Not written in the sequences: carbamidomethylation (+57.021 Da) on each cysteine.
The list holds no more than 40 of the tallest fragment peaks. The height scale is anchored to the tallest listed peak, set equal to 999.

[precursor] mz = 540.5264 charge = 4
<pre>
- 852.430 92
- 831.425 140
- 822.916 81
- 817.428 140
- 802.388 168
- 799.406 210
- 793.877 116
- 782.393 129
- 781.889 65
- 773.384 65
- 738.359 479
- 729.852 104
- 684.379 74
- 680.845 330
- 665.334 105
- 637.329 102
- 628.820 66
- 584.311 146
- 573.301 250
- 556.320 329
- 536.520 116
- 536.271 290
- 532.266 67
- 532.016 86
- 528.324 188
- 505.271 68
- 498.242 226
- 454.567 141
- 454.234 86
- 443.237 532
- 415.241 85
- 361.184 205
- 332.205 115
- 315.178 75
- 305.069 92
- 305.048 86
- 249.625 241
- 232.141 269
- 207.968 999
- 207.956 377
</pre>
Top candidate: RTGQLQDSQHRPSAVHEGR
Chance of being right: 99%
Other possibilities: none in contention
Mass error: +1.1 ppm
Matched intensity: 68%
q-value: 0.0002
Source protein: Prosaposin receptor GPR37 (Gpr37, Q9QY42)
Protein positions: 180-198
Stretches of unproven order: R1-G3, H10-R11, P12-A14, G18-R19
Identified fragments: y2 = 232.14; y4²⁺ = 249.63; b3 = 315.18; y3 = 361.18; a4 = 415.24; b4 = 443.24; y12³⁺ = 454.23; y12³⁺ iso1 = 454.57; y4 = 498.24; a5 = 528.32; parent-NH3⁴⁺ = 536.27; parent-NH3⁴⁺ iso1 = 536.52; b5 = 556.32; y10²⁺ = 573.30; y11-NH3²⁺ = 628.82; y11²⁺ = 637.33; y12²⁺ = 680.85; b6 = 684.38; y13-NH3²⁺ = 729.85; y13²⁺ = 738.36; b14-NH3²⁺ = 773.38; b14²⁺ = 781.89; y14-NH3²⁺ = 793.88; b7 = 799.41; y14²⁺ = 802.39; b15-NH3²⁺ = 822.92; b15²⁺ = 831.43; y8 = 852.43

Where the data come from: Species: Mus musculus. The sample: material: cerebrospinal fluid. Peptides were produced with trypsin as the protease. Fragmentation by HCD; spectra measured on Q Exactive HF.